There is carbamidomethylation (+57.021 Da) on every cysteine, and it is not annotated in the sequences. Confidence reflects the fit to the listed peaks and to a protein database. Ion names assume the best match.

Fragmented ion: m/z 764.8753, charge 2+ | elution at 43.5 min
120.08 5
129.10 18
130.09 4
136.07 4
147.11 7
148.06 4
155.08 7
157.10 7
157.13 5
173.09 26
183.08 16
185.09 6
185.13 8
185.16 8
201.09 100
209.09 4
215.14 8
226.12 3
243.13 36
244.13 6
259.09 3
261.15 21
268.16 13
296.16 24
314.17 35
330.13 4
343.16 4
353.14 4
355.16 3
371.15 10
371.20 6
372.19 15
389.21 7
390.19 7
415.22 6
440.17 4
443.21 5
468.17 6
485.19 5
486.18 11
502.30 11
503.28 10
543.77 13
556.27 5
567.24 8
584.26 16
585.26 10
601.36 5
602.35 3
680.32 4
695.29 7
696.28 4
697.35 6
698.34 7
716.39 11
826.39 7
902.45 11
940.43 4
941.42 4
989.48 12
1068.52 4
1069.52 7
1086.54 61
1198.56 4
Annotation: 147.11 (y1 +K); 261.15 (y2 +N); 389.21 (y3 +Q); 502.30 (y4 +I); 601.36 (y5 +V); 716.39 (y6 +N(deam)); 902.45 (y8 +GE); 989.48 (y9 +S); 1086.54 (y10 +P); 543.77 (y10^2); 201.09 (b2 +EA); 314.17 (b3 +L); 443.21 (b4 +E); 129.10 (y1-H2O); 130.09 (y1-NH3); 244.13 (y2-NH3); 371.20 (y3-H2O); 372.19 (y3-NH3); 1068.52 (y10-H2O); 1069.52 (y10-NH3); 1198.56 (y11-NH3); 183.08 (b2-H2O); 296.16 (b3-H2O); 173.09 (a2); 415.22 (a4); 157.10 (internal PS-CO); 157.13 (internal AL-CO); 185.09 (internal PS); 185.13 (internal AL); 215.14 (internal LE-CO); 243.13 (internal LE); 371.15 (internal EPSG); 486.18 (internal PSGEN(deam))
Rank 1: EALEPSGEN(deam)VIQNK
How sure: 98%
Other contenders: nothing close
Chemical formula: C64H105N17O26; Explained intensity: 74%; Taxon: Homo sapiens; Order taken from the database: E1-A2, G7-E8

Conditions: Organism of origin: Homo sapiens. Proteolysis was carried out with trypsin. Frag. method: HCD.